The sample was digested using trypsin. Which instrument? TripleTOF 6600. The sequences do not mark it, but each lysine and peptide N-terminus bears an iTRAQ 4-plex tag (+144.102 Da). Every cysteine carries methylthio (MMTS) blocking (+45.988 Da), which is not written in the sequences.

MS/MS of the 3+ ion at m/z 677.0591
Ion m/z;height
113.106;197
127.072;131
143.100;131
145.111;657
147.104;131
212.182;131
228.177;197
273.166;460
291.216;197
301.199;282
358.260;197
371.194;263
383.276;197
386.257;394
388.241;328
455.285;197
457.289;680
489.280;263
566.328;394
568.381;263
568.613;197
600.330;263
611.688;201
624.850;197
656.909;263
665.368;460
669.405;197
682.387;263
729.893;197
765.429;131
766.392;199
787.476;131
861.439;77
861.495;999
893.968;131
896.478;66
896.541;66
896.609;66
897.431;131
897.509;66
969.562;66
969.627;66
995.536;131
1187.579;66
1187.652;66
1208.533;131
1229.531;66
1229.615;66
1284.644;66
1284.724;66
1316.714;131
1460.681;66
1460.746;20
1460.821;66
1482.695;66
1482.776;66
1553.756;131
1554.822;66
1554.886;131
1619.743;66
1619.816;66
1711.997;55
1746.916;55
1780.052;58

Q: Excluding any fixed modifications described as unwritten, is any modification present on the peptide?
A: No.

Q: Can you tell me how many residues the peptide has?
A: 15 residues in total.

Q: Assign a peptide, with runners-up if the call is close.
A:
1. QLALPNDKPVTGESK - 99%

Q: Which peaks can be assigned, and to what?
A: y1 = 291.216; y5 = 665.368; y7 = 861.495; y9 2+ = 624.850; b1 = 273.166; b2 = 386.257; b3 = 457.289; b7 = 896.478; y3-H2O = 489.280; y12-H2O = 1554.886; a2 = 358.260; whole tag = 145.111

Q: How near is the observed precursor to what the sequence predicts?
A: The deviation from the calculated m/z of 677.0600 is -1.3 ppm.

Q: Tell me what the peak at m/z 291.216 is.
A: The peak at m/z 291.216 is y1: the last residue (K), charge 1+.

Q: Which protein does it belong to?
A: Acyl carrier protein (COLO4_36035, A0A1R3GBB3), residues 40 to 54.

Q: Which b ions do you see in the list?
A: b1, b2, b3 and b7.